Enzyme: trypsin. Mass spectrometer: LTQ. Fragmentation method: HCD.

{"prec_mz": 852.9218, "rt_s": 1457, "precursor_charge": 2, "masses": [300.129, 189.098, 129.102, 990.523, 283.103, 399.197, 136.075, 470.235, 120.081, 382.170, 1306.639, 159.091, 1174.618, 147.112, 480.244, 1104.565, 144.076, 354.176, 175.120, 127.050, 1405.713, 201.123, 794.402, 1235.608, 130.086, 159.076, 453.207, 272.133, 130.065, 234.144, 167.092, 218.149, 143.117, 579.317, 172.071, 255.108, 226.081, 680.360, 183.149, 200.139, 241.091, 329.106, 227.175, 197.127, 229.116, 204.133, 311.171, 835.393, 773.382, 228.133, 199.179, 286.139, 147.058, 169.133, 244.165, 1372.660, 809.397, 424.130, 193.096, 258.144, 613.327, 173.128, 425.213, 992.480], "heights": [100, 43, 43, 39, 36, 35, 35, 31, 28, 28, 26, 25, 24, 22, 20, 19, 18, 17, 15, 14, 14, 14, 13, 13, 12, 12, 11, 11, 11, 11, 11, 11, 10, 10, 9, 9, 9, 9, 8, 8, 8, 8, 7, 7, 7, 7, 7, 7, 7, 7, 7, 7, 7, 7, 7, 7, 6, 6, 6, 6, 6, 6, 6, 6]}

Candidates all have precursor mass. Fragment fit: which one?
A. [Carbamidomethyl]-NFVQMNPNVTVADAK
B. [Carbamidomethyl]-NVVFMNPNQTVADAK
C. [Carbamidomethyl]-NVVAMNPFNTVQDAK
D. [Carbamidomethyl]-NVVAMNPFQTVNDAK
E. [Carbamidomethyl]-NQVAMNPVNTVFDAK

[Carbamidomethyl]-NQVAMNPVNTVFDAK, candidate E. Matched b and y ions stand at 4 for A, 4 for B, 4 for C, 4 for D and 16 for E.

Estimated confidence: 85%
Fragment matches:
| m/z | ion |
|---|---|
| 120.081 | imm. F |
| 129.102 | y1-H2O |
| 130.086 | y1-NH3 |
| 144.076 | a1 |
| 147.112 | y1 |
| 169.133 | int(PV-CO) |
| 172.071 | b1 |
| 197.127 | int(PV) |
| 200.139 | y2-H2O |
| 201.123 | y2-NH3 |
| 218.149 | y2 |
| 228.133 | int(QV) |
| 272.133 | a2 |
| 283.103 | b2-NH3 |
| 300.129 | b2 |
| 311.171 | int(NPV) |
| 382.170 | b3-NH3 |
| 399.197 | b3 |
| 425.213 | int(NPVN) |
| 453.207 | b4-NH3 |
| 470.235 | b4 |
| 480.244 | y4 |
| 579.317 | y5 |
| 680.360 | y6 |
| 794.402 | y7 |
| 990.523 | y9 |
| 1104.565 | y10 |
| 1235.608 | y11 |
| 1306.639 | y12 |
| 1372.660 | b12 |
| 1405.713 | y13 |